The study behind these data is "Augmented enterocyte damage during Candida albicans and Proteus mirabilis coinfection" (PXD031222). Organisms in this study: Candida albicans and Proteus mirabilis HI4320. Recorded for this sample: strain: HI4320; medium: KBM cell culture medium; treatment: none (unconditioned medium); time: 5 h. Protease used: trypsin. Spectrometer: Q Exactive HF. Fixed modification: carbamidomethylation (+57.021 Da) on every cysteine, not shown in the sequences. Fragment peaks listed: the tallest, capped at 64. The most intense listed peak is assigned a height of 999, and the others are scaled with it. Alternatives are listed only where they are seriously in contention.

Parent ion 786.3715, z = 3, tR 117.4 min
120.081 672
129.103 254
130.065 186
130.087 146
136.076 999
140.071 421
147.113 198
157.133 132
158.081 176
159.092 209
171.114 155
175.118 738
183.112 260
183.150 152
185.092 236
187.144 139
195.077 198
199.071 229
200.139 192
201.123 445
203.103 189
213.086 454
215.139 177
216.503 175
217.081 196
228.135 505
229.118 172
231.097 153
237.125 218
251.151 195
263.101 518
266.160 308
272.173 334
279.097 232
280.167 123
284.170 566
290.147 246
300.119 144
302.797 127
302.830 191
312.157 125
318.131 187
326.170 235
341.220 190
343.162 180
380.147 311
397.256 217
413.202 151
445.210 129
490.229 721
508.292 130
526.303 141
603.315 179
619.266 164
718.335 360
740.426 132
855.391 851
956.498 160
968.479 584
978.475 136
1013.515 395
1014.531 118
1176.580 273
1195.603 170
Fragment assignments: 147.113 = y1 +K | 284.170 = y2 +H | 397.256 = y3 +I | 526.303 = y4 +E | 740.426 = y6 +TL | 956.498 = y8 +TD | 1013.515 = y9 +G | 1176.580 = y10 +Y | 231.097 = b2 +ET | 129.103 = y1-H2O | 130.087 = y1-NH3 | 266.160 = y2-H2O | 508.292 = y4-H2O | 213.086 = b2-H2O | 326.170 = b3-H2O | 413.202 = b4-H2O | 203.103 = a2 | 300.119 = int(SET-H2O) | 318.131 = int(SET) | 380.147 = int(TYD) | 136.076 = immonium Y
Ranked matches:
1. ETLSETYDLEYGTDTLEIHK [0.90]
Modified residues: none | Monoisotopic mass: 2356.0958 Da | Share of listed intensity explained: 33% | Protein: Adenine phosphoribosyltransferase (apt, B4EU76) | Location: 94-113 | Order not shown by the fragments: E1-T2, L3-E10, T13-D14, T15-L16